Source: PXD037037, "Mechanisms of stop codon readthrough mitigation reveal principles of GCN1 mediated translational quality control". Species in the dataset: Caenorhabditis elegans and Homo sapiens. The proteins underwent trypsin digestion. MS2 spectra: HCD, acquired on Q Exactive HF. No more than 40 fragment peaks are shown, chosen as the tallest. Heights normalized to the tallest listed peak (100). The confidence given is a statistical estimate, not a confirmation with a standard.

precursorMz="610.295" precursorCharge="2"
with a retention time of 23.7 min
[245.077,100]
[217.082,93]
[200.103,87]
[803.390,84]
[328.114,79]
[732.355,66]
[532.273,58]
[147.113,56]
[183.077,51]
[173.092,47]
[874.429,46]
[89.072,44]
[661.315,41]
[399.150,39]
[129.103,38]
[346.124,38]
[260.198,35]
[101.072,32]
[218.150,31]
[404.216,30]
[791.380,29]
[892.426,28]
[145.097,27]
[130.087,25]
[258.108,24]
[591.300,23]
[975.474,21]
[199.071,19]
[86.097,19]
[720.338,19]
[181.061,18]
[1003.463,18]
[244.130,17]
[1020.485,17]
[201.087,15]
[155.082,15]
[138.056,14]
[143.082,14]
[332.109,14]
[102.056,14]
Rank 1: AQQTAETDDIK - high
Modifications: none | Formula: C49H82N14O22 | Theoretical neutral mass: 1218.5728 Da | Intensity explained: 34% | Organism: Caenorhabditis elegans | Residues whose order the peaks leave open: A1-Q2, T7-D9
What each peak is:
[245.077,100] <n/a>
[217.082,93] <n/a>
[200.103,87] <b2>
[803.390,84] <n/a>
[328.114,79] <n/a>
[732.355,66] <n/a>
[532.273,58] <n/a>
[147.113,56] <y1>
[183.077,51] <b2-NH3>
[173.092,47] <n/a>
[874.429,46] <n/a>
[89.072,44] <n/a>
[661.315,41] <n/a>
[399.150,39] <n/a>
[129.103,38] <y1-H2O>
[346.124,38] <n/a>
[260.198,35] <y2>
[101.072,32] <imm. Q>
[218.150,31] <n/a>
[404.216,30] <n/a>
[791.380,29] <y7>
[892.426,28] <y8>
[145.097,27] <n/a>
[130.087,25] <y1-NH3>
[258.108,24] <n/a>
[591.300,23] <y5>
[975.474,21] <n/a>
[199.071,19] <n/a>
[86.097,19] <imm. L/I>
[720.338,19] <y6>
[181.061,18] <n/a>
[1003.463,18] <y9-NH3>
[244.130,17] <n/a>
[1020.485,17] <y9>
[201.087,15] <n/a>
[155.082,15] <n/a>
[138.056,14] <n/a>
[143.082,14] <n/a>
[332.109,14] <int TDD>
[102.056,14] <imm. E>
Probable co-eluting peptide: DETAAAEGAGEAK, 2+, precursor 610.28. Ions: y2 218.150, b2 245.077, b3 346.124, y4 404.216, y6 532.273, y7 661.315, y8 732.355, y9 803.390, y10 874.429, y11 975.474